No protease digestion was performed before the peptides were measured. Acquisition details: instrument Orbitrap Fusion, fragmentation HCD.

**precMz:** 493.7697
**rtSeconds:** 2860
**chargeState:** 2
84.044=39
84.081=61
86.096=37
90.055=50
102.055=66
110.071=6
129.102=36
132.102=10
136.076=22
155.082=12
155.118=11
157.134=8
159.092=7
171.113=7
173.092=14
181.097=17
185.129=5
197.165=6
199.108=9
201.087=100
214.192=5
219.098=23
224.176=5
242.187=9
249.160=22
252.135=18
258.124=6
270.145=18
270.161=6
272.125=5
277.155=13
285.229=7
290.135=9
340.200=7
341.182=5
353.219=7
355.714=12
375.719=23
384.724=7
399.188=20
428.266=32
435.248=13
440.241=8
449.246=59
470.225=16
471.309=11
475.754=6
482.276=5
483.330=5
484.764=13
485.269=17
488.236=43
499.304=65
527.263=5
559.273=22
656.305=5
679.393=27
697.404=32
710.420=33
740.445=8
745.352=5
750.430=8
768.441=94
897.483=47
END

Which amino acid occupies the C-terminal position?
Alanine, written A.

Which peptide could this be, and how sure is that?
KIWAPTAEA (99%)

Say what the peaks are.
84.044 is imm E-H2O, 84.081 is imm K-NH3, 86.096 is imm L/I, 90.055 is y1, 102.055 is imm E, 155.082 is internal TA-H2O, 159.092 is imm W, 171.113 is internal PT-CO, 173.092 is internal TA, 181.097 is internal PT-H2O, 199.108 is internal PT, 201.087 is y2-H2O, 214.192 is a2, 219.098 is y2, 224.176 is b2-H2O, 242.187 is b2, 252.135 is internal APT-H2O, 258.124 is internal WA, 270.145 is internal APT, 272.125 is y3-H2O, 290.135 is y3, 340.200 is b6-H2O²⁺, 341.182 is internal APTA, 375.719 is b7-H2O²⁺, 384.724 is b7²⁺, 399.188 is internal PTAE, 428.266 is b3, 440.241 is b8-H2O²⁺, 449.246 is b8²⁺, 470.225 is y5-H2O, 471.309 is a4, 482.276 is b4-NH3, 484.764 is precursor-H2O²⁺, 488.236 is y5, 499.304 is b4, 559.273 is y6, 679.393 is b6-H2O, 697.404 is b6, 740.445 is a7, 745.352 is y7, 750.430 is b7-H2O, 768.441 is b7, 897.483 is b8